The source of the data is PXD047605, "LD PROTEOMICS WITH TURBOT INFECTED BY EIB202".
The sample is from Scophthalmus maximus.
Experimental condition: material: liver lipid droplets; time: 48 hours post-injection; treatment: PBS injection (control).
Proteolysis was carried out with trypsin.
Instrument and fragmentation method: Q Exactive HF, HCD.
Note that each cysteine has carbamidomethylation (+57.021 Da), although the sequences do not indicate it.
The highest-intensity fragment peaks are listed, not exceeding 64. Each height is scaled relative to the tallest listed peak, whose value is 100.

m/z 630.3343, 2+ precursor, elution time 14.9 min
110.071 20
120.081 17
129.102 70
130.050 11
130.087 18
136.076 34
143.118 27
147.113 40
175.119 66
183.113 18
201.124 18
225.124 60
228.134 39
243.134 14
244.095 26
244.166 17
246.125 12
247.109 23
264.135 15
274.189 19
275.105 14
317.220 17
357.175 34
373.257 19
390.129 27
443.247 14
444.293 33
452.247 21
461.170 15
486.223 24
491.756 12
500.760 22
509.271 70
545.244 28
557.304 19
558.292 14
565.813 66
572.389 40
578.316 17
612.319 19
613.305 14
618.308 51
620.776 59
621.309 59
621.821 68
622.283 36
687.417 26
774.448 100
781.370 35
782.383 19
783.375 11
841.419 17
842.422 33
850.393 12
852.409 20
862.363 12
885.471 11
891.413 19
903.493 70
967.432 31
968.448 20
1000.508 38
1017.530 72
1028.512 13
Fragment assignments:
175.119 y1 +R
274.189 y2 +V
373.257 y3 +V
444.293 y4 +A
572.389 y5 +K
687.417 y6 +D
774.448 y7 +S
903.493 y8 +E
452.247 y8 2+
1017.530 y9 +N
509.271 y9 2+
565.813 y10 2+ +L
130.050 b1 +[Acetyl]-S
243.134 b2 +L
357.175 b3 +N
486.223 b4 +E
885.471 y8-H2O
443.247 y8-H2O 2+
1000.508 y9-NH3
500.760 y9-NH3 2+
557.304 y10-NH3 2+
225.124 b2-H2O
621.821 p-NH3 2+
228.134 int(LN)
244.095 int(NE)
Peptide: [Acetyl]-SLNESDKAVVR - 99%
Mods: acetylation on the N-terminus
Mass error: +1.8 ppm
Bonds covered: 10 of 10
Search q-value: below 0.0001
Source protein: Hemoglobin subunit alpha-1 (F2P81_022087, A0A2U9CLD1)
Neutral mass: 1258.654 Da
Order taken from the database: none
Likely co-fragmented peptide: QYDAYGEDGLK (2+), giving y1 147.113, y3 317.220, y6 618.308, y7 781.370, y8 852.409, y9 967.432